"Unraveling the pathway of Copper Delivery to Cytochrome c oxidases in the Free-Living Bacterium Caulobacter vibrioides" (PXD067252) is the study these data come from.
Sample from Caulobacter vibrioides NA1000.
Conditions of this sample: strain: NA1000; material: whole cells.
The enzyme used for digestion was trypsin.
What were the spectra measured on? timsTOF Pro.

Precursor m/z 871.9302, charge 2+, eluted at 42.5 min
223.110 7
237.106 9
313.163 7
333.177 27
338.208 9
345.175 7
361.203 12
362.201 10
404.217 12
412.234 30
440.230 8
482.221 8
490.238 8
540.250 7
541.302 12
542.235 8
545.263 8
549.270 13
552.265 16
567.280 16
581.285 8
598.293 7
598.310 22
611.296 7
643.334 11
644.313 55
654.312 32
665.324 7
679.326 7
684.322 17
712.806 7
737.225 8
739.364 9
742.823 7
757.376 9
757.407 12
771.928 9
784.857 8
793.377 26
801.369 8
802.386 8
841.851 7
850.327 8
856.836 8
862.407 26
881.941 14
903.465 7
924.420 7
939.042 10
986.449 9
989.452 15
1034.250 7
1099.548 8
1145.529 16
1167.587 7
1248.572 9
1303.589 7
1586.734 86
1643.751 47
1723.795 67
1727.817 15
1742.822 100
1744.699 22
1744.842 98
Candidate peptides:
1. QLLADC(cam)GLDLPADWR, 90%
Modified residues: carbamidomethylation on C6
Molecular formula: C76H119N21O24S
Matched intensity: 11%
Cleavages seen: 4 of 14
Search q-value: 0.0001
Protein: Sulfotransferase family protein (CCNA_01156, A0A0H3C5R1)
Organism: Caulobacter vibrioides
Neutral mass: 1741.846 Da
Order taken from the database: Q1-D5, C6-D9, P11-D13, W14-R15
Annotated peaks:
644.313,y5
541.302,b5
757.407,y6
361.203,y2
986.449,b9
338.208,b3-NH3
1099.548,b10